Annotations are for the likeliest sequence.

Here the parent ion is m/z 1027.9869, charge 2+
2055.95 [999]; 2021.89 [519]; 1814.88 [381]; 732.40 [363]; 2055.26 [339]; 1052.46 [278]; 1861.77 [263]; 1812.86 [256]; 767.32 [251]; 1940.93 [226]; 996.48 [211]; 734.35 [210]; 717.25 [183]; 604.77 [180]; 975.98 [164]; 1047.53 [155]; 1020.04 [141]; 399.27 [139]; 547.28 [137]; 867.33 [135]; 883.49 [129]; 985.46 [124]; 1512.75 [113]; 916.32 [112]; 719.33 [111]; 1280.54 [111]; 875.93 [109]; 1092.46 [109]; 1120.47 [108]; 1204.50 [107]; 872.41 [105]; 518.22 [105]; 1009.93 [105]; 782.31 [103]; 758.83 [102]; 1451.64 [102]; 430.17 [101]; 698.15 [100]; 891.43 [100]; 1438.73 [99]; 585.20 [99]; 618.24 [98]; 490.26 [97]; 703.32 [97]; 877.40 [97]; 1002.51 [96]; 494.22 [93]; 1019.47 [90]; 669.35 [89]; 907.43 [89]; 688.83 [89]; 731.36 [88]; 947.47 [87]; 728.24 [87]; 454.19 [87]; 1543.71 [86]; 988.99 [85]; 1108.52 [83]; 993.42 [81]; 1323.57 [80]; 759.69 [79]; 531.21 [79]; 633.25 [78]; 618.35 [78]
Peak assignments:
  732.40 y6
  947.47 y8
  1812.86 y15
  1940.93 y16
  618.24 b5
  1108.52 b9
  1323.57 b11
  883.49 y8-CH4SO
  1019.47 prec-NH3^2
What it could be: {"NQPDYYEVVSQPIDLM(ox)K": 0.90}
Chemical formula: C91H139N21O31S
Calculated monoisotopic mass: 2053.9667 Da
Precursor mass error: -3.6 ppm
Share of listed intensity explained: 14%
Cleavages seen: 5 of 16
Source protein: Protein polybromo-1 (PBRM1, Q86U86)
Location: 80-96
Taxon: Homo sapiens
Precursor neutral mass: 2053.959 Da
Order not shown by the fragments: P3-Y5, Y6-V9, S10-Q11, P12-K17

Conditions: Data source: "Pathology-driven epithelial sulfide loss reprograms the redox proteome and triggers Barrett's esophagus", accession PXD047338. The sample analysed here came from Homo sapiens. Sample conditions: material: esophageal biopsy. Digested with trypsin. Recorded on timsTOF Pro 2.